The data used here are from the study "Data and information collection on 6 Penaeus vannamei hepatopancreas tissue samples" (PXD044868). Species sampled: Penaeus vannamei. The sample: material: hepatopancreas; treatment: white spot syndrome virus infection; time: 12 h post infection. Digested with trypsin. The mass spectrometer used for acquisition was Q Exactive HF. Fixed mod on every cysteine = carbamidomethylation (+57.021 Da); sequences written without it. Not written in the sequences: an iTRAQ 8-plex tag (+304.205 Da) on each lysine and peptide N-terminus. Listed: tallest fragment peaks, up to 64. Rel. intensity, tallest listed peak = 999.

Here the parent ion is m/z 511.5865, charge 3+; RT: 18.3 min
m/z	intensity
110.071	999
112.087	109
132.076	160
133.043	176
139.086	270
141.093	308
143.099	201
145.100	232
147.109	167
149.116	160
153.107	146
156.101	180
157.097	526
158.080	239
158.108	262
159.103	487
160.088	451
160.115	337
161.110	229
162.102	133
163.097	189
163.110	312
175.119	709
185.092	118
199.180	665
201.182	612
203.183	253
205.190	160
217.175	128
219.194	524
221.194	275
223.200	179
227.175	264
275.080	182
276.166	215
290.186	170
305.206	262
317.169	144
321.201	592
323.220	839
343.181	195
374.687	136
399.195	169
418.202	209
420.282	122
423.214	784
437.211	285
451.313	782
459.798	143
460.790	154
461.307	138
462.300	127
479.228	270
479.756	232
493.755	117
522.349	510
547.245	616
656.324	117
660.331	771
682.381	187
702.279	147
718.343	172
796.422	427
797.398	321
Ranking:
1) PSSCHLENER [very strong]
Mods: only the fixed ones; Chemical formula: C55[13C]7H101N20[15N]O22S; Calculated mass: 1531.7356 Da; Matched intensity: 24%; Bond coverage: 5 of 9; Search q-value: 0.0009; From protein: KPI2 (I3RMR8); Location: 98-107
Annotation: 175.12 = y1, 418.20 = y3, 547.25 = y4, 660.33 = y5, 797.40 = y6, 399.20 = y6²⁺, 437.21 = b5²⁺, 493.76 = b6²⁺, 718.34 = b4-H2O, 461.31 = a2, 110.07 = imm(H), 112.09 = imm(R-NH3), 133.04 = imm(C(cam))